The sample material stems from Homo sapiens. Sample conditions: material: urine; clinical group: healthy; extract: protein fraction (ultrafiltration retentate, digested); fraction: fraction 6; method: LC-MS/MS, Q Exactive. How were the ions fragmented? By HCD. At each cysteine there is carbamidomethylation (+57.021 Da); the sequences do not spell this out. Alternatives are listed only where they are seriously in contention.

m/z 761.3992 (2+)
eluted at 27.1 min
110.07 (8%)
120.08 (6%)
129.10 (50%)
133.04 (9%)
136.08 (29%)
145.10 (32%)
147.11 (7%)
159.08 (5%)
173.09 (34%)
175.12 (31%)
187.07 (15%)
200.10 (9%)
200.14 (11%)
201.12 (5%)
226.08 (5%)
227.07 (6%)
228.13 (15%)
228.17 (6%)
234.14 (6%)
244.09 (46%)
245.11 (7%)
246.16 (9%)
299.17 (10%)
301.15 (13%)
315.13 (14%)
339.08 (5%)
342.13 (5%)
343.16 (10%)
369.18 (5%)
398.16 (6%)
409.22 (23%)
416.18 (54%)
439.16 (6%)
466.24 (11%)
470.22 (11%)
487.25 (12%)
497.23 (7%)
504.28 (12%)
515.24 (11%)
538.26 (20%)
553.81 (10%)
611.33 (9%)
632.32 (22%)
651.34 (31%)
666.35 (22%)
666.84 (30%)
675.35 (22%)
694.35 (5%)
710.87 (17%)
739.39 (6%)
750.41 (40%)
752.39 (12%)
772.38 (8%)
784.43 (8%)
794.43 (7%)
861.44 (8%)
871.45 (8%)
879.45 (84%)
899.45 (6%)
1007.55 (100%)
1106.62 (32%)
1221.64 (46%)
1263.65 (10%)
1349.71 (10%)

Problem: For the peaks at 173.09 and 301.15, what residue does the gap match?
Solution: Delta = 128.06; match: glutamine (Q) (residue mass 128.06).

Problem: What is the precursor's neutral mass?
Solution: 1520.784 Da, where the mass equals 2 times (m/z − 1.00728).

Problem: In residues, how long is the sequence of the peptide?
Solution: Residues: 13.

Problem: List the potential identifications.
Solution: TAQDVKEVIEYAR
Probability: 0.99
Close rivals: -

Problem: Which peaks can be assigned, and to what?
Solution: 136.08: Y immonium, 145.10: a2+, 173.09: b2+, 175.12: y1+, 200.10: int. AQ, 228.17: int. VK, 244.09: int. QD, 246.16: y2+, 301.15: b3+, 315.13: int. AQD, 343.16: int. QDV, 398.16: b4-H2O+, 409.22: y3+, 416.18: b4+, 487.25: a5+, 497.23: b5-H2O+, 504.28: y8++, 515.24: b5+, 538.26: y4+, 553.81: y9++, 611.33: y10++, 651.34: y5+, 666.35: y11-H2O++, 666.84: y11-NH3++, 675.35: y11++, 710.87: y12++, 750.41: y6+, 752.39: prec-H2O++, 772.38: b7+, 861.44: y7-H2O+, 871.45: b8+, 879.45: y7+, 1007.55: y8+, 1106.62: y9+, 1221.64: y10+, 1349.71: y11+

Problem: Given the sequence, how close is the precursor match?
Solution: By calculation the m/z is 761.3990, which means an error of +0.2 ppm.

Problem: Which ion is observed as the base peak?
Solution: The peak at m/z 1007.55 is the ion y8+, which here means the last 8 residues (KEVIEYAR), charge 1+.

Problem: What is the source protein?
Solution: Beta-hexosaminidase subunit alpha (HEXA, P06865), residues 235 to 247.